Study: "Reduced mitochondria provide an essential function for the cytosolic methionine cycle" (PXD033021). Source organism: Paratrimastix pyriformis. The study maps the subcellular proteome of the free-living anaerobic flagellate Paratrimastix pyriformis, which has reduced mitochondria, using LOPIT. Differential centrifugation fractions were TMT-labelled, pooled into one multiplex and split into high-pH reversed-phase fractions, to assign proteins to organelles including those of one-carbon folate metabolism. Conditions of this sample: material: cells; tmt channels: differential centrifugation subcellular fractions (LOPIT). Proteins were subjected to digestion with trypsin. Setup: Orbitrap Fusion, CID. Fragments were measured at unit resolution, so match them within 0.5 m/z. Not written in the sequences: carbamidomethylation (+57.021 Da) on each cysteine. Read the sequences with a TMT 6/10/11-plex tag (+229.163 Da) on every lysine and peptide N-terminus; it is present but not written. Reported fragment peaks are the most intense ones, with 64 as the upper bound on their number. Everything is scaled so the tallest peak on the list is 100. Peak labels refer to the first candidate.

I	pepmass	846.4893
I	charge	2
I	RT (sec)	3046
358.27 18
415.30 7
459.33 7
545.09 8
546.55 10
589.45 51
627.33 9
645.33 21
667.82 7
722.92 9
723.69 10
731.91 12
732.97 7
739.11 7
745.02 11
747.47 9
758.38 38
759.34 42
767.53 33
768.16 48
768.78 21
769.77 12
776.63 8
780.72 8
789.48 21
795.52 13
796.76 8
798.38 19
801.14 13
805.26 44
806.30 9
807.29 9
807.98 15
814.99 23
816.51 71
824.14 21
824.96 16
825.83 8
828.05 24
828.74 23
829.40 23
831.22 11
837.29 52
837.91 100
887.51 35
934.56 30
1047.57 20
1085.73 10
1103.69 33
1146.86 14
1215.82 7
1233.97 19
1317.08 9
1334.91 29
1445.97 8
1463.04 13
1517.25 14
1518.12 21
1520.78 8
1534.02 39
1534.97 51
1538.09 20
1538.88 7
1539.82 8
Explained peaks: b1 (358.27), b2 (459.33), b3 (546.55), y3 (589.45), b4-H2O (627.33), b4 (645.33), y10++ (667.82), b5 (758.38), b10++ (759.34), y5 (805.26), y5 isotope (806.30), precursor-H2O++ (837.91), b6 (887.51), y6 (934.56), y7 (1047.57), b8-H2O (1085.73), b8 (1103.69), y8 (1146.86), y9-H2O (1215.82), y9 (1233.97), y10 (1334.91), b10 (1518.12)
Peptide call: QTSVIESEGKR [confident]
Mass error: +1.2 ppm
Matched intensity: 43%
Protein match: SPFH/Band 7/PHB domain protein (PAPYR_7212, A0ABQ8UFV8)
Position in protein: 252-262
Species: Paratrimastix pyriformis
Stretches of unproven order: S7-E8, G9-K10